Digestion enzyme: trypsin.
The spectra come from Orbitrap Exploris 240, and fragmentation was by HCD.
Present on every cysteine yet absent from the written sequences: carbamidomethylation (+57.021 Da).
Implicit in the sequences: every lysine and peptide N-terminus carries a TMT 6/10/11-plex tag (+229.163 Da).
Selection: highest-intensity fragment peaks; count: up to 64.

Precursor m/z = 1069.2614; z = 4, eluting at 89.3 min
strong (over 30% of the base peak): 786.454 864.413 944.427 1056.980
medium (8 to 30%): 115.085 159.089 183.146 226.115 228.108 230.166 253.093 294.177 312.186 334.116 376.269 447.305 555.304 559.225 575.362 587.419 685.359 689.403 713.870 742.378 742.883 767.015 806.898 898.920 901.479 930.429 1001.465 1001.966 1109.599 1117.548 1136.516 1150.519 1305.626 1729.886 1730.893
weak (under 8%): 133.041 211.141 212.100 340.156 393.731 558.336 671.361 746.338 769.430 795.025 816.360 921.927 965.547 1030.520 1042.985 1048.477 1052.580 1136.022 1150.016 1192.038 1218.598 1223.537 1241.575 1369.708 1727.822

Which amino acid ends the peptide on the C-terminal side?
Residue: lysine (K).

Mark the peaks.
133.041 (C(cam) immonium), 159.089 (W immonium), 183.146 (int. PI-28), 211.141 (int. PI), 212.100 (int. PN), 226.115 (int. PQ), 230.166 (intact tag), 294.177 (int. PIT-18), 312.186 (int. PIT), 334.116 (int. WM(+15.99)), 340.156 (int. PNQ), 376.269 (y1), 393.731 (y5^2), 447.305 (y2), 555.304 (b6^2), 558.336 (y3-17), 559.225 (int. PQWM(+15.99)), 575.362 (y3), 587.419 (b1), 685.359 (b8^2), 689.403 (y4), 713.870 (b9^2), 742.378 (b10^2), 742.883 (b10^2 M+1), 769.430 (y5-17), 786.454 (y5), 806.898 (b11^2), 864.413 (b12^2), 901.479 (y6), 944.427 (b13^2), 965.547 (b4), 1030.520 (y7), 1048.477 (b15-17^2), 1052.580 (b5), 1056.980 (b15^2), 1109.599 (b6), 1117.548 (y8), 1150.016 (b16^2), 1150.519 (b16^2 M+1), 1218.598 (y9), 1223.537 (b17^2), 1305.626 (y10), 1369.708 (b8), 1727.822 (b12), 1729.886 (y14), 1730.893 (y14 M+1)

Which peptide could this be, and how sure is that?
1) KFCASGPYGGEDCPQWM(+15.99)VPITISTSEDPNQAK (99%)

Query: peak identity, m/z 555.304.
m/z 555.304 is labelled b6^2, which refers to the first 6 residues (KFCASG), charge 2+.

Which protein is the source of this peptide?
Puromycin-sensitive aminopeptidase (Npepps, Q11011), residues 526 to 557.

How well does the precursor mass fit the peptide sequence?
Against the calculated m/z of 1069.2757, the error is -13.4 ppm.

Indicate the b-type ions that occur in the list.
b1, b4, b5, b6, b8, b9, b10, b11, b12, b13, b15, b16 and b17.